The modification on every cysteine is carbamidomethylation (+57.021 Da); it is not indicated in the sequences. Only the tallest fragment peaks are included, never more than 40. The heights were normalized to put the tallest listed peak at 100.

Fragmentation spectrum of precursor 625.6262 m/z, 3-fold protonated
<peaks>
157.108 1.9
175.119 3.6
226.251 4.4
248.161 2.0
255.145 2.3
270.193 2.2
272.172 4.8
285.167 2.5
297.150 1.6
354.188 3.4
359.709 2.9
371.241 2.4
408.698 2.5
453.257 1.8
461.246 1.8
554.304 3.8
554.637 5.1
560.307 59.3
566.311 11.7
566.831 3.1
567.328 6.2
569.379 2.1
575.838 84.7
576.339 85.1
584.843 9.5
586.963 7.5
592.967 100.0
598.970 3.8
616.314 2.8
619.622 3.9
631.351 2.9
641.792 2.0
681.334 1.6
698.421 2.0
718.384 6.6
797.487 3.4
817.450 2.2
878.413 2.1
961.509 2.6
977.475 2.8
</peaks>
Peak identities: 157.108 (y1-H2O); 175.119 (y1); 248.161 (b4-H3PO4^2+); 270.193 (b2); 285.167 (y2-H2O); 297.150 (b4^2+); 408.698 (b7-H3PO4^2+); 461.246 (y4); 592.967 (precursor-H3PO4^3+); 619.622 (precursor-H2O^3+); 631.351 (y6); 641.792 (y13^2+); 718.384 (y7); 817.450 (y8); 961.509 (y10)
Top hit: RLS(ph)RPGS(ph)GSVSGLASQR - 95%
Theoretical neutral mass: 1873.8561 Da
Matched intensity: 30%
Bonds covered: 8 of 16
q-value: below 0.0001
Precursor neutral mass: 1873.857 Da
Order taken from the database: R1-L2, S3-R4, P5-S7, G8-S9, G12-L13, A14-Q16

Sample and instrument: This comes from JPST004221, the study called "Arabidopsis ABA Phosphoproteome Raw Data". This one is from Arabidopsis thaliana. Sample conditions: strain: Col-0; genotype: wild type; material: root; treatment: abscisic acid (ABA); dose: 50 µM; time: 0 min; extract: phosphopeptide enrichment (HAMMOC). Digestion of the proteins employed trypsin. Recorded with HCD fragmentation (instrument: Q Exactive).